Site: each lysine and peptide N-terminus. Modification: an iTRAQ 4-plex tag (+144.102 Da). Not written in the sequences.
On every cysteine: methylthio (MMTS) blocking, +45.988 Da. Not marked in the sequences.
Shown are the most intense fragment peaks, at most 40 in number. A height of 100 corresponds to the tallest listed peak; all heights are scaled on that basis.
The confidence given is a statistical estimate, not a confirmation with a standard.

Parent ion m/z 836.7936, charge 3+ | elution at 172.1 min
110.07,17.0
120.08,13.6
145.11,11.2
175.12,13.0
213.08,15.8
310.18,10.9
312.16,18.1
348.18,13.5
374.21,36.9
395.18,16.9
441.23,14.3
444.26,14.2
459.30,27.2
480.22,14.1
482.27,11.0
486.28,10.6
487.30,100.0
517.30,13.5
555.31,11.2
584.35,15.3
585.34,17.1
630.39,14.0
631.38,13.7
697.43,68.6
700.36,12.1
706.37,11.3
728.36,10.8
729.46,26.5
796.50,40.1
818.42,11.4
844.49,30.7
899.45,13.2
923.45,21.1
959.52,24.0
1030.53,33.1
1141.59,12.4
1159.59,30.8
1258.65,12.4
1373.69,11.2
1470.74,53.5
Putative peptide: ATGLPLVIEPDVEADDVIGTLAR
Posterior probability: 99%
Molecular formula: C108[13C]3H186N27[15N]O37; Precursor mass error: -0.6 ppm; Share of listed intensity explained: 65%; Bonds covered: 15 of 22; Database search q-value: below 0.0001; Protein's organism: Acidithiobacillus ferrooxidans; Observed mass: 2507.359 Da
Peaks accounted for: 175.12 y_1, 213.08 int. PD, 312.16 int. PDV, 374.21 b_3, 459.30 a_4, 487.30 b_4, 517.30 y_5, 584.35 b_5, 630.39 y_6, 697.43 b_6, 729.46 y_7, 796.50 b_7, 844.49 y_8, 959.52 y_9, 1141.59 y_11-H2O, 1159.59 y_11, 1258.65 y_12, 1373.69 y_13, 1470.74 y_14

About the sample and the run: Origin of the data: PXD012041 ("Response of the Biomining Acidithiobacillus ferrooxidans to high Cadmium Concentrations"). This one is from Acidithiobacillus ferrooxidans ATCC 53993. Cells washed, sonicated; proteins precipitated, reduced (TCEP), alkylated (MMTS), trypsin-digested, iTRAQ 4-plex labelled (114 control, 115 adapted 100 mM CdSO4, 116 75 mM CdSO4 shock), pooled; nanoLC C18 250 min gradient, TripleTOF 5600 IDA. Conditions of this sample: strain: ATCC 53993; material: cells; itraq mix: control (114), adapted to 100 mM CdSO4 (115), 60 min shock in 75 mM CdSO4 (116). Protease: trypsin. Analysis was carried out on TripleTOF 5600.